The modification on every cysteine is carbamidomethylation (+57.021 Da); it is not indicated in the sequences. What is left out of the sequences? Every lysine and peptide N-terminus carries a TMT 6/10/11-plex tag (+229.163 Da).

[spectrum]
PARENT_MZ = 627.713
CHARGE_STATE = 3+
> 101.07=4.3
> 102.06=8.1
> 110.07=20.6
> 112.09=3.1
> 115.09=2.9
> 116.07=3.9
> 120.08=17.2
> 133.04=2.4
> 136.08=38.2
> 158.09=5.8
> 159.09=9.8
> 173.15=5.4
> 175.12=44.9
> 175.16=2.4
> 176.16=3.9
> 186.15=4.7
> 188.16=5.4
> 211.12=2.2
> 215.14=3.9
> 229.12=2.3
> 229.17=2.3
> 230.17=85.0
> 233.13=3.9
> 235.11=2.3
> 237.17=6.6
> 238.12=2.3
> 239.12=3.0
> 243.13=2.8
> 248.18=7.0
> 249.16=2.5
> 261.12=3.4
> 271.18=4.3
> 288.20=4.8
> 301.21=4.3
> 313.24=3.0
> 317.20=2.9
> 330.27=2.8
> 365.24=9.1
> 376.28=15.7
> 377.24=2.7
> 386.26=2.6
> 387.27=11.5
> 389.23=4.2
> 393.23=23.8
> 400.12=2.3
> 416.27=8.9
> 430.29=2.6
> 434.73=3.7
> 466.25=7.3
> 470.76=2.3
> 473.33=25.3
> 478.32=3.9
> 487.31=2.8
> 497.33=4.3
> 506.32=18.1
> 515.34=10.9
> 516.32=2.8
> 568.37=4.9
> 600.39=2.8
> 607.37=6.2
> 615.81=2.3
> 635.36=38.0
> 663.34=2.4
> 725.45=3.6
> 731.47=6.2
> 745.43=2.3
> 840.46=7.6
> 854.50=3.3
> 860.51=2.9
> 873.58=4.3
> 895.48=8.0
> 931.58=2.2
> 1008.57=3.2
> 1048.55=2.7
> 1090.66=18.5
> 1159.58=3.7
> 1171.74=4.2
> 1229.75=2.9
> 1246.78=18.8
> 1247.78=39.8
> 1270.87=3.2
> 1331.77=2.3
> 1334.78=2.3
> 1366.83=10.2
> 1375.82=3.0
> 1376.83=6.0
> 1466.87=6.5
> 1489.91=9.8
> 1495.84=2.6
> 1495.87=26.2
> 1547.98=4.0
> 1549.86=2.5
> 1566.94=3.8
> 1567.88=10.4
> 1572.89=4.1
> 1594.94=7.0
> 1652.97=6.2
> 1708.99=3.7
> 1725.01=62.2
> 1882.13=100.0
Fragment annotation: 175.12 is y1 | 288.20 is y2 | 387.27 is y3 | 516.32 is y4 | 873.58 is y5 | 1246.78 is y8 | 1375.82 is y9 | 393.23 is b1 | 506.32 is b2 | 635.36 is b3 | 895.48 is b5 | 1008.57 is b6 | 158.09 is y1-NH3 | 271.18 is y2-NH3 | 1229.75 is y8-NH3 | 365.24 is a1 | 478.32 is a2 | 607.37 is a3 | 600.39 is int LKE | 731.47 is int PYLK | 860.51 is int PYLKE | 102.06 is Imm-E | 112.09 is Imm-R-NH3 | 136.08 is Imm-Y | 230.17 is cleaved tag
Candidate: YLEPYLKEVIR
Probability correct: 99%
Chemical formula: C84[13C]8H147N17[15N]2O22; Backbone bonds with an ion: 9 of 10; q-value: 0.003; Protein: Cytochrome b-c1 complex subunit 7 (UQCRB, P14927); Species: Homo sapiens; Observed mass: 1880.117 Da; Stretches of unproven order: P4-Y5

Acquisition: The biological source of the sample is Homo sapiens. Sample details: strain: iPSC line with NKX2-1 GFP and SFTPC tdTomato reporters; material: iPSC-derived alveolar epithelial type 2 cells; genotype: doxycycline-inducible KRAS G12D in AAVS1; extract: whole proteome; tmt mix: doxycycline vs vehicle. Digestion: trypsin. Recorded on Q Exactive HF-X. The peak lists were processed by MaxQuant, which moves fragments of known charge to their 1+ m/z.